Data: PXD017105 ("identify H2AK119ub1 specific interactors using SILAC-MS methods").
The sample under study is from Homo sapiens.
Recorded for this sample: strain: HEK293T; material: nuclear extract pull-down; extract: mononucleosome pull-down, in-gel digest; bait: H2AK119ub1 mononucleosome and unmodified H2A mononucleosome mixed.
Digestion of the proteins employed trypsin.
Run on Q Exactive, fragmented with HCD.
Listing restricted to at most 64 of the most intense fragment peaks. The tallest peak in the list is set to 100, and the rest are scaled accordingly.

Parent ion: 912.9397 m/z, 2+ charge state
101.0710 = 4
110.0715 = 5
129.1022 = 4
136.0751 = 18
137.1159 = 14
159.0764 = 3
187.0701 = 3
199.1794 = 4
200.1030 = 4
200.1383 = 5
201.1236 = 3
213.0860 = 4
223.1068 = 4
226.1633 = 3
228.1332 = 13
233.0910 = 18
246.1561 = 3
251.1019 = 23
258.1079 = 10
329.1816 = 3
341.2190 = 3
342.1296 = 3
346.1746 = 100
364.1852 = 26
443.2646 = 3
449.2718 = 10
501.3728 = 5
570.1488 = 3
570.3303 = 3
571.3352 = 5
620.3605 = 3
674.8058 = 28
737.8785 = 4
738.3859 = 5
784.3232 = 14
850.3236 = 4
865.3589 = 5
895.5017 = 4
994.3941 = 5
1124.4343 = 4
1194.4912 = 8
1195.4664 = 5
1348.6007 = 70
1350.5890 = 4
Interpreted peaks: 346.1746: b3-H2O, 1348.6007: y11, 674.8058: y11^2, 364.1852: b3, 251.1019: b2, 233.0910: b2-H2O, 136.0751: imm. Y, 137.1159: y1-H2O, 213.0860: internal PD, 223.1068: a2, 620.3605: y5, 201.1236: internal SL, 226.1633: y2, 342.1296: internal PDE
Candidate: YSLIPDEEEEK(+8.01)EEAK(+8.01), probability 0.75
Observed mass: 1823.865 Da